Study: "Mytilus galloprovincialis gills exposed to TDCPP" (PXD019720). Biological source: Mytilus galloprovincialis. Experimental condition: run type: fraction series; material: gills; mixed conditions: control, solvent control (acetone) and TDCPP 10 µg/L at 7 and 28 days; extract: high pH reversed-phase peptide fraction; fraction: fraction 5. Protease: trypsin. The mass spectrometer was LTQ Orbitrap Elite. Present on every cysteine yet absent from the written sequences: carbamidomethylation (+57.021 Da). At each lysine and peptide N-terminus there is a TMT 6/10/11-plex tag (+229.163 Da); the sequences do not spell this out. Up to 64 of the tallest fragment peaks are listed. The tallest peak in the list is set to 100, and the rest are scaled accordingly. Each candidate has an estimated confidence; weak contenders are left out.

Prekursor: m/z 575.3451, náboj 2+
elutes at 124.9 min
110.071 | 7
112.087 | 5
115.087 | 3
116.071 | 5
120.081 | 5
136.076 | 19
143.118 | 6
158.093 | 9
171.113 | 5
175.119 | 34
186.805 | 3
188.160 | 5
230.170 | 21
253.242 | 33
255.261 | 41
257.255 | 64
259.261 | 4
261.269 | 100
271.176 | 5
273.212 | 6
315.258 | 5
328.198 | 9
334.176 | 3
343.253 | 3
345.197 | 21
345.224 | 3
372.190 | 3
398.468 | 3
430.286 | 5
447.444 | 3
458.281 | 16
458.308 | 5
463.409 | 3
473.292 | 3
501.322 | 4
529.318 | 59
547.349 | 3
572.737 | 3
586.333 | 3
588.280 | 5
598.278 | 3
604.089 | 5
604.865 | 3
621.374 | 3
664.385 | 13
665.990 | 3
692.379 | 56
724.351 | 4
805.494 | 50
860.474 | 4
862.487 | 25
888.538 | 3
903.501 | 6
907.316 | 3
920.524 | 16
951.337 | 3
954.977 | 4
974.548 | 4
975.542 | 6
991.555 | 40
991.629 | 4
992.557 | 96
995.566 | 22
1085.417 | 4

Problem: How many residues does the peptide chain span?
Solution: It has 8 residues.

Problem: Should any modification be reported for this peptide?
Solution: No, none to report.

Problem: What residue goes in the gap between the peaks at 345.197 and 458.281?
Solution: The gap comes to 113.084. The residue that fits is leucine or isoleucine (L/I), residue mass 113.084.

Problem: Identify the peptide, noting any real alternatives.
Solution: DIAYIGLR
Confidence in the match: 99%

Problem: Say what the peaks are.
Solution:
529.318: b3
692.379: b4
805.494: y7
175.119: y1
862.487: b6
345.197: b1
230.170: intact tag
136.076: immonium Y
458.281: b2
664.385: a4
328.198: y3-17
158.093: y1-17
271.176: y2-17
112.087: immonium R-17
458.308: y4
430.286: a2
501.322: a3
345.224: y3
334.176: int. YIG
621.374: y5

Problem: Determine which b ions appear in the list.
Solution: b1, b2, b3, b4 and b6.

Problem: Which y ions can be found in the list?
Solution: y1, y3, y4, y5 and y7.

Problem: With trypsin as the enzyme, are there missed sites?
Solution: There are none.